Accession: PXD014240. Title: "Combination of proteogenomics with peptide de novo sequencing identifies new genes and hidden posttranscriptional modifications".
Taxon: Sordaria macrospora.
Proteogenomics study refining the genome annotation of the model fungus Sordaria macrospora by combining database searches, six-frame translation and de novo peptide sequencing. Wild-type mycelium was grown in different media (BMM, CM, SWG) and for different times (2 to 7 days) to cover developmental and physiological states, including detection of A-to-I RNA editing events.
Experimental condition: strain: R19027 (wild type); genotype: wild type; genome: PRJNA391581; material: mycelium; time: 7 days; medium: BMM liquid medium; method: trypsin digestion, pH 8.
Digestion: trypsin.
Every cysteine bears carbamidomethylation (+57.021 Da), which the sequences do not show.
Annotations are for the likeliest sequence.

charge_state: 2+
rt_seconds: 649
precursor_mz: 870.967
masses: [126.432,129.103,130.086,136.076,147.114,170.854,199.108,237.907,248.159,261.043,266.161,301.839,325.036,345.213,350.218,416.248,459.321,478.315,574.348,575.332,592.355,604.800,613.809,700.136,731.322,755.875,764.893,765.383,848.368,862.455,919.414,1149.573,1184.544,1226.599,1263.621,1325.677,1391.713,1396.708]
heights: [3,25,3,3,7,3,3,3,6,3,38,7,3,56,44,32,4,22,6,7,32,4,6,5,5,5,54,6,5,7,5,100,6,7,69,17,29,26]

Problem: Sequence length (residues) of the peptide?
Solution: Its length is 16 residues.

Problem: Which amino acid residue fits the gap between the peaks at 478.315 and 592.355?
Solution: A gap of 114.040 fits asparagine (N), residue mass 114.043.

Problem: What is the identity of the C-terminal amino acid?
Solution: Lysine (K).

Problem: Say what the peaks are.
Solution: 147.114 -> y(1) +K | 248.159 -> y(2) +T | 345.213 -> y(3) +P | 416.248 -> y(4) +A | 1149.573 -> y(11) | 1263.621 -> y(12) +N | 1391.713 -> y(13) +K | 764.893 -> y(14)++ +H | 350.218 -> b(3) +IVH | 478.315 -> b(4) +K | 592.355 -> b(5) +N | 1226.599 -> b(11) | 613.809 -> b(11)++ | 1325.677 -> b(12) +V | 1396.708 -> b(13) +A | 129.103 -> y(1)-H2O | 130.086 -> y(1)-NH3 | 755.875 -> y(14)-H2O++ | 574.348 -> b(5)-H2O | 575.332 -> b(5)-NH3 | 604.800 -> b(11)-H2O++ | 862.455 -> precursor-NH3++ | 199.108 -> int. PT | 266.161 -> int. HK | 136.076 -> immonium Y

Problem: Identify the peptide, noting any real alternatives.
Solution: IVHKNPYSESAVAPTK, very strong